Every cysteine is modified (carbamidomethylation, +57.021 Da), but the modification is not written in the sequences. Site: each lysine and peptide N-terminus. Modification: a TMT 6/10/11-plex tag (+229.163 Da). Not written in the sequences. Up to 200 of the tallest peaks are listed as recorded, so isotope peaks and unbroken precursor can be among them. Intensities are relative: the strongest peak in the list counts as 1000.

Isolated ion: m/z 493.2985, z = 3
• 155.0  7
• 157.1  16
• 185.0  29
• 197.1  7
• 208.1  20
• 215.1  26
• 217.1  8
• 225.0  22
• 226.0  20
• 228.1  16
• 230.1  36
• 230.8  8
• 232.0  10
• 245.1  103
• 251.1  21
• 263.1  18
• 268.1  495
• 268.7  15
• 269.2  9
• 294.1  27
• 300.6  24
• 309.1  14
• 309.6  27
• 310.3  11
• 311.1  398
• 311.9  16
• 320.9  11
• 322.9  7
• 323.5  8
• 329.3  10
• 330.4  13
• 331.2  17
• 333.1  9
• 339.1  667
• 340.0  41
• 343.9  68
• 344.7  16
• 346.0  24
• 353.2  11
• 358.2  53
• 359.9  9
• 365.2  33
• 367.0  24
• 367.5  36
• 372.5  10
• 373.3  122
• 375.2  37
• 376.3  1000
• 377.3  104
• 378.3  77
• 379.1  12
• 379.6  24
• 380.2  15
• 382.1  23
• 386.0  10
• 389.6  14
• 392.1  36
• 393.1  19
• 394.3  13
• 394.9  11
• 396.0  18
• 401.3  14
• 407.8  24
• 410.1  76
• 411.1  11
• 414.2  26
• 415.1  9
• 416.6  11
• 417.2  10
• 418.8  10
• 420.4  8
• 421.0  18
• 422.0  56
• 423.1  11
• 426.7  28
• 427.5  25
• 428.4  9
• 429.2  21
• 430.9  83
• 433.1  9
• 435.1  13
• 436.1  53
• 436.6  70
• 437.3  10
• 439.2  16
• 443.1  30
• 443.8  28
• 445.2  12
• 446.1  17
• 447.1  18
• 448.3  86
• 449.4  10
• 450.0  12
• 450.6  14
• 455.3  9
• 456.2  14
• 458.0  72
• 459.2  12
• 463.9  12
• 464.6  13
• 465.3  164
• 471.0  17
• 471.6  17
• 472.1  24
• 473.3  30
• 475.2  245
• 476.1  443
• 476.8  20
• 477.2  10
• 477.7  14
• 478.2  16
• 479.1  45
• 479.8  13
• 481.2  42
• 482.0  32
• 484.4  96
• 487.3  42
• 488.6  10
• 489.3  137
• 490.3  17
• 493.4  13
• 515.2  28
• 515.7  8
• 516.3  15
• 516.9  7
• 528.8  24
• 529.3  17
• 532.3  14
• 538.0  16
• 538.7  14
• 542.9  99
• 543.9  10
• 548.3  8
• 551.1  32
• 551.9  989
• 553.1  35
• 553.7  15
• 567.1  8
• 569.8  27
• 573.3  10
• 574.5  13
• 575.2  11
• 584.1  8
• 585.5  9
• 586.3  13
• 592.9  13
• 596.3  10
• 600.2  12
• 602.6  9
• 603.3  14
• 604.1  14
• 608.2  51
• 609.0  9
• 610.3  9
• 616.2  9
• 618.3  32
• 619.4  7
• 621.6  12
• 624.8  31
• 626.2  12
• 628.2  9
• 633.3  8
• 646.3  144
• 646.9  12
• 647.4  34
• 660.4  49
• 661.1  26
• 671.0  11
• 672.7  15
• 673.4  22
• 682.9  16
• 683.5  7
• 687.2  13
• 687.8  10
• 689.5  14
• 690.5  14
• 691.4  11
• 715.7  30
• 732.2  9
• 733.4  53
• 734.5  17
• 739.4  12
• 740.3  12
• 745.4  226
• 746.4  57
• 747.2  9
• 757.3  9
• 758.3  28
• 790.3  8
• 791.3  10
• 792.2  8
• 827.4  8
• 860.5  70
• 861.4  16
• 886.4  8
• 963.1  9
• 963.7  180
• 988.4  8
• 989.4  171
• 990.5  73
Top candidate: AITMVDELK (firm, 99%)
Mods: only the fixed ones
Chemical formula: C60[13C]8H118N12[15N]2O19S
Mass error: +7.4 ppm
Intensity explained: 37%
Bonds covered: 7 of 8
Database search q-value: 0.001
Species: Escherichia coli
Residues the ladder does not order: A1-I2
Peaks accounted for: y2++ at 245.1; b5++ at 373.3; y1 at 376.3; y1 iso1 at 377.3; b2 at 414.2; b2 iso1 at 415.1; b6++ at 430.9; y2 at 489.3; y2 iso1 at 490.3; b3 at 515.2; b8-H2O++ at 542.9; b8++ at 551.9; y3 at 618.3; y3 iso1 at 619.4; b4 at 646.3; y4 at 733.4; y4 iso1 at 734.5; b5 at 745.4; b5 iso1 at 746.4; b6 at 860.5; b6 iso1 at 861.4; b7 at 989.4; b7 iso1 at 990.5

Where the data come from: Organism(s): Escherichia coli. The sample: strain: DH5-alpha; material: cell lysate digest; medium: LB broth. enzyme=trypsin. The measurements used Orbitrap Fusion as the mass spectrometer and CID for fragmentation. The fragment scans are low resolution (about ±0.5 m/z).